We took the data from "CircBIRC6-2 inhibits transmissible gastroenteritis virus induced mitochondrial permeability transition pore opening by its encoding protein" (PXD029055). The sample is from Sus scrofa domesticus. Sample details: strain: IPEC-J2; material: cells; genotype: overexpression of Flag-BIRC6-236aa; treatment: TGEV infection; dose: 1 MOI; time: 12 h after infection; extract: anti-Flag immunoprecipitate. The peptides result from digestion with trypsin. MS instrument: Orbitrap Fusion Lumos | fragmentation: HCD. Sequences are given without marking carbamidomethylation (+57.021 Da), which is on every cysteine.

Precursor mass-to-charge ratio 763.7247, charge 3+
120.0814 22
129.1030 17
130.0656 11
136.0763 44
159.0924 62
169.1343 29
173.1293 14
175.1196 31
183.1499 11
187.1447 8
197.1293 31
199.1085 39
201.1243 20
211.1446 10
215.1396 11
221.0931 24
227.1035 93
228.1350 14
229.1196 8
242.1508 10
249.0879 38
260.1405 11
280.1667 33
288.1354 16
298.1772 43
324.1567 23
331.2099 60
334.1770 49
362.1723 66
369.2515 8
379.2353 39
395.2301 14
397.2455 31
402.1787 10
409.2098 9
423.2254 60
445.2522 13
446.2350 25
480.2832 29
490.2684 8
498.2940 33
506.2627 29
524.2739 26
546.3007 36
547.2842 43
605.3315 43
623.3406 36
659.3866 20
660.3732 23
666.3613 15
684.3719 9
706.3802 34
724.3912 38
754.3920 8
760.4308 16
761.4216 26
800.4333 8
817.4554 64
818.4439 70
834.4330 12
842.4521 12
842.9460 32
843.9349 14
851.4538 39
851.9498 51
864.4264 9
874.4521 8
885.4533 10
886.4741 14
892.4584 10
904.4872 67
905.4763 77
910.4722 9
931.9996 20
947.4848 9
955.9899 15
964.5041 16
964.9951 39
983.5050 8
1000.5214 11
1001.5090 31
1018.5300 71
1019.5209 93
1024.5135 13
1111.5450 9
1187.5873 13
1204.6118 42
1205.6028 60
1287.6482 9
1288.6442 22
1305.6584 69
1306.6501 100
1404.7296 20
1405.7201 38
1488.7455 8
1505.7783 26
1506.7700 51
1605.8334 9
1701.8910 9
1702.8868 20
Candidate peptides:
- [+27.9949]-GYLPEPVTVTWNSGTLTNGVR [fair]
Precursor neutral mass: 2288.152 Da
Ion assignments:
y1: 175.1196
y3: 331.2099
y4: 445.2522
y5: 546.3007
y6: 659.3866
y7: 760.4308
y8: 817.4554
y9: 904.4872
y10: 1018.5300
y11: 1204.6118
y12: 1305.6584
y13: 1404.7296
y14: 1505.7783
y16: 1701.8910
y16 2+: 851.4538
y18 2+: 964.5041
b2: 249.0879
b3: 362.1723
y8-NH3: 800.4333
y9-H2O: 886.4741
y10-H2O: 1000.5214
y10-NH3: 1001.5090
y11-NH3: 1187.5873
y12-H2O: 1287.6482
y12-NH3: 1288.6442
y14-NH3: 1488.7455
y16-H2O 2+: 842.4521
y16-NH3 2+: 842.9460
y18-NH3 2+: 955.9899
a2: 221.0931
a3: 334.1770
internal-PVT-H2O: 280.1667
internal-PVT: 298.1772
internal-PEP: 324.1567
internal-PVTV: 397.2455
internal-TWN: 402.1787
internal-PEPV: 423.2254
internal-PVTVT: 498.2940
internal-PEPVT: 524.2739
internal-PEPVTV: 623.3406
internal-PVTVTW: 684.3719
Y immonium: 136.0763
W immonium: 159.0924
y16 2+ 13C: 851.9498